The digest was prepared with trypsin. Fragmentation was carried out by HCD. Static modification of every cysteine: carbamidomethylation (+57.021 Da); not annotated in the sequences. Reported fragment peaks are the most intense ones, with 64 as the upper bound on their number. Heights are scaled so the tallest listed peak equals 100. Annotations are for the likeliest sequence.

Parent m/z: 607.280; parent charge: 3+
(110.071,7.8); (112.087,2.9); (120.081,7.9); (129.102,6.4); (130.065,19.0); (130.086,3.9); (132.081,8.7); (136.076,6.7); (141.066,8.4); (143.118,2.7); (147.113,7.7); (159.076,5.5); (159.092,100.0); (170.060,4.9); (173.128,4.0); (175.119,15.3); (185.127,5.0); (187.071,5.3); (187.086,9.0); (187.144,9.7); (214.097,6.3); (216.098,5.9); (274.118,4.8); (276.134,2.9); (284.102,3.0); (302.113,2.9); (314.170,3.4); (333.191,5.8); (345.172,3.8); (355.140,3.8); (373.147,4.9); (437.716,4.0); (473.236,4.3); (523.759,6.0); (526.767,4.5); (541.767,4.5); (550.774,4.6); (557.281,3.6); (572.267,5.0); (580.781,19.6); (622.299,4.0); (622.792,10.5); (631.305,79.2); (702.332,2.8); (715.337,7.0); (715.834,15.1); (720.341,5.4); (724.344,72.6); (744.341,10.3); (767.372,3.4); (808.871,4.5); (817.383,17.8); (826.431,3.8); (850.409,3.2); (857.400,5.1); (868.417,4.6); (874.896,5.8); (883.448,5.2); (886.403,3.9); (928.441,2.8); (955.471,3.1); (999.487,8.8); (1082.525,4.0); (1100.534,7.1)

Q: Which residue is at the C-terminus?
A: R (arginine).

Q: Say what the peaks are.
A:
175.119,y1+
437.716,y6++
473.236,y7++
523.759,y8++
580.781,y9++
631.305,y10++
724.344,y11++
817.383,y12++
874.896,y13++
187.071,b2+
373.147,b3+
557.281,y4-NH3+
720.341,y5-NH3+
857.400,y6-NH3+
928.441,y7-NH3+
572.267,y9-NH3++
622.299,y10-H2O++
622.792,y10-NH3++
715.337,y11-H2O++
715.834,y11-NH3++
808.871,y12-NH3++
355.140,b3-H2O+
159.076,a2+
216.098,TN internal
274.118,DW-CO internal
302.113,DW internal
110.071,imm H
112.087,imm R-NH3
136.076,imm Y
159.092,imm W

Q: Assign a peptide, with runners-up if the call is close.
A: ADWWTNTAHYNRER 99%

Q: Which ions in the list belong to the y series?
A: y1, y6, y7, y8, y9, y10, y11, y12 and y13.

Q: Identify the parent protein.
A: Pre-mRNA-processing-splicing factor 8 (PRPF8, Q6P2Q9), residues 747 to 760.

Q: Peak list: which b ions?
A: b2 and b3.

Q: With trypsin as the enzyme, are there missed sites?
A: Count: 1. Location: after R12.